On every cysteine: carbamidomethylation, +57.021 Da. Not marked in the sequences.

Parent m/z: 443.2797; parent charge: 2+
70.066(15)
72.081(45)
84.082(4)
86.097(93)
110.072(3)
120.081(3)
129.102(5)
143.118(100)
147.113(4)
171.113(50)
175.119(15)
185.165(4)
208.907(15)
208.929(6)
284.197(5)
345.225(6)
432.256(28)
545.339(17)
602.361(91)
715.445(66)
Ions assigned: 175.119 [y1 +R], 345.225 [y3 +GL], 432.256 [y4 +S], 545.339 [y5 +L], 602.361 [y6 +G], 715.445 [y7 +L], 171.113 [b2 +AV], 284.197 [b3 +L], 143.118 [a2], 72.081 [imm(V)], 86.097 [imm(L/I)]
Best match: AVLGLSGLR
Chance of being right: 0.99
Lower-ranked matches: -
PTMs: none | Molecular formula: C39H72N12O11 | Calculated mass: 884.5444 Da | Error: +0.6 ppm | Share of listed intensity explained: 90% | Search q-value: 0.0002 | Source protein: IucA/IucC family protein (RAM_13695, A0A9R0NV75)

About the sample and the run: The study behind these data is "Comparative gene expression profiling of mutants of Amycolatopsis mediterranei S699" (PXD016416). Sample species: Amycolatopsis mediterranei S699. Sample conditions: material: cells. Cleavage enzyme: trypsin. Measurements were performed with Q Exactive as the instrument.